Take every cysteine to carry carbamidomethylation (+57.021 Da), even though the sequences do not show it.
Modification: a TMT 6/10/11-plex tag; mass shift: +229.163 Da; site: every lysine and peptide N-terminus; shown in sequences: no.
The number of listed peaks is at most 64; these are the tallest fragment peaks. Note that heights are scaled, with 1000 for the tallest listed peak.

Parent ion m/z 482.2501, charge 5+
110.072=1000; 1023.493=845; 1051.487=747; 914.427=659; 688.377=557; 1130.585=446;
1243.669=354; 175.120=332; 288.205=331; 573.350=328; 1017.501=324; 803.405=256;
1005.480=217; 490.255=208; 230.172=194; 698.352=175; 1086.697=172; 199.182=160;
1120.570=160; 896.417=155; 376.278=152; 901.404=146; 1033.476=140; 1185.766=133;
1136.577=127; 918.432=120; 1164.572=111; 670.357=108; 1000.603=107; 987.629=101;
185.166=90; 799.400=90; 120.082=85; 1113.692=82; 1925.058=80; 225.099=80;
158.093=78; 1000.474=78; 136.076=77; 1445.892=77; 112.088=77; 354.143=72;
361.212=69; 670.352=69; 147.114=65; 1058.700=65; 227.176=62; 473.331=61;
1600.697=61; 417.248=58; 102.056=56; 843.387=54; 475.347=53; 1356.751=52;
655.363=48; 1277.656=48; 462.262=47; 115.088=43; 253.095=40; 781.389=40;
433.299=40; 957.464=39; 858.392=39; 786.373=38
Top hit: MEAHTDHILIVDDDREIR (prob. 99%)
Monoisotopic mass: 2406.2164 Da
Explained intensity: 80%
Backbone bonds with an ion: 16 of 17
Measured neutral mass: 2406.214 Da
Stretches of unproven order: A3-H4
Fragment matches: 175.12: y1, 288.21: y2, 417.25: y3, 573.35: y4, 688.38: y5, 803.41: y6, 918.43: y7, 1017.50: y8, 1130.59: y9, 1243.67: y10, 1356.75: y11, 361.21: b1, 490.26: b2, 698.35: b4, 799.40: b5, 914.43: b6, 1051.49: b7, 1164.57: b8, 1277.66: b9, 158.09: y1-17, 786.37: y6-17, 901.40: y7-17, 1000.47: y8-17, 781.39: b5-18, 896.42: b6-18, 1033.48: b7-18, 462.26: a2, 670.36: a4, 1023.49: a7, 1136.58: a8, 199.18: IL-28 internal, 225.10: DH-28 internal, 227.18: IL internal, 253.10: DH internal, 354.14: HTD internal, 102.06: E immonium, 110.07: H immonium, 112.09: R-17 immonium, 230.17: cleaved tag

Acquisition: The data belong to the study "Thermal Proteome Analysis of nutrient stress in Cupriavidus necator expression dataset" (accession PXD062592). In terms of species, the sample is from Cupriavidus necator H16. Experimental condition: strain: H16; material: cells. The protease here was trypsin. Instrument for these spectra: Q Exactive. Processing: isotope clusters collapsed and converted to charge 1; other peaks left as measured.